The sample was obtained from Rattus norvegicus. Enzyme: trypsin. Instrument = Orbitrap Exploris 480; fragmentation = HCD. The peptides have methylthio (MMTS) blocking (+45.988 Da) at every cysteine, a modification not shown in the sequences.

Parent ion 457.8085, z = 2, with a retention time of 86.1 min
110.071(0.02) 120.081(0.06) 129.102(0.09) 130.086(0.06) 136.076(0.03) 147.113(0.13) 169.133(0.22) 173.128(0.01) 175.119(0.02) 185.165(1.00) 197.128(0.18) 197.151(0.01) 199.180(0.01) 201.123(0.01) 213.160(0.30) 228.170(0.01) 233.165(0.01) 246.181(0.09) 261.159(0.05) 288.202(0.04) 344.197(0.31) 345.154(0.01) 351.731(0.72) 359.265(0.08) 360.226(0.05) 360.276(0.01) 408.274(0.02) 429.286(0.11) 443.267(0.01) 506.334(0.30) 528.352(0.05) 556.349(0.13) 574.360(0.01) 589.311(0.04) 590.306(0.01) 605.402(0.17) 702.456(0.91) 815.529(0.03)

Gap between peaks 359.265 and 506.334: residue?
The gap comes to 147.069. The residue that fits is phenylalanine (F), residue mass 147.068.

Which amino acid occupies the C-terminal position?
K = lysine.

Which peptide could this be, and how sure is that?
#1 VLPVFLVK [0.99]

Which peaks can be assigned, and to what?
* 185.165 = a2
* 702.456 = y6
* 351.731 = y6^2
* 344.197 = internal PVF
* 506.334 = y4
* 213.160 = b2
* 169.133 = internal PV-28
* 197.128 = internal PV
* 605.402 = y5
* 147.113 = y1
* 556.349 = b5
* 246.181 = y2
* 129.102 = y1-18
* 359.265 = y3
* 130.086 = y1-17
* 120.081 = F immonium
* 261.159 = internal FL
* 528.352 = a5
* 360.226 = internal VFL
* 408.274 = y7^2
* 228.170 = y2-18
* 233.165 = internal FL-28

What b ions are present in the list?
b2 and b5.

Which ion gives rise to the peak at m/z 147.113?
m/z 147.113 corresponds to y1, i.e. the last residue (K), charge 1+.

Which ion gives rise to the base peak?
m/z 185.165 corresponds to a2, i.e. the first 2 residues (VL), charge 1+, minus CO.